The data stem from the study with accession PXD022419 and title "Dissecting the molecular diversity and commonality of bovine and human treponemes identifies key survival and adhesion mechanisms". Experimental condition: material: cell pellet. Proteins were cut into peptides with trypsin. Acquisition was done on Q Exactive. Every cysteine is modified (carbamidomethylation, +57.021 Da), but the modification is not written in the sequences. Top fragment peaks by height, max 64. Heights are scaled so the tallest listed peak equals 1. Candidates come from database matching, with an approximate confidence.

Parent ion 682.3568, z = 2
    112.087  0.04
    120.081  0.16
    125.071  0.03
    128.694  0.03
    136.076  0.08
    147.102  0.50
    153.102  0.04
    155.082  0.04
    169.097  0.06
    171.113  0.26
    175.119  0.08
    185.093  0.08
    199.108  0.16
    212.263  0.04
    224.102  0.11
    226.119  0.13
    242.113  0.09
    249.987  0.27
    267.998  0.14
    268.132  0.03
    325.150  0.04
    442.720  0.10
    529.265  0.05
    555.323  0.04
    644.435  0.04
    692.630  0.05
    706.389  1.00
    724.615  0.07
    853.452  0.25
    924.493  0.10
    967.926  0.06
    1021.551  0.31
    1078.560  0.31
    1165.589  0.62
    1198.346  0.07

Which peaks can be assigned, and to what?
706.389 is y6, 1165.589 is y11, 1078.560 is y10, 1021.551 is y9, 171.113 is a2, 853.452 is y7, 120.081 is immonium F, 199.108 is b2, 226.119 is int GPA, 224.102 is int PSG-H2O, 924.493 is y8, 242.113 is int PSG, 175.119 is y1, 185.093 is int PS, 169.097 is int PA, 155.082 is int GP, 325.150 is b4-H2O, 112.087 is immonium R-NH3, 268.132 is b3-H2O

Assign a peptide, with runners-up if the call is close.
TPSGPAFPLSSFR 99%

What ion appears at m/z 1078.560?
m/z 1078.560 is due to y10, that is, the last 10 residues (GPAFPLSSFR), charge 1+.

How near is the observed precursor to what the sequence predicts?
Error in ppm: +4.3 (calculated m/z 682.3539).

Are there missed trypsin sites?
No, none.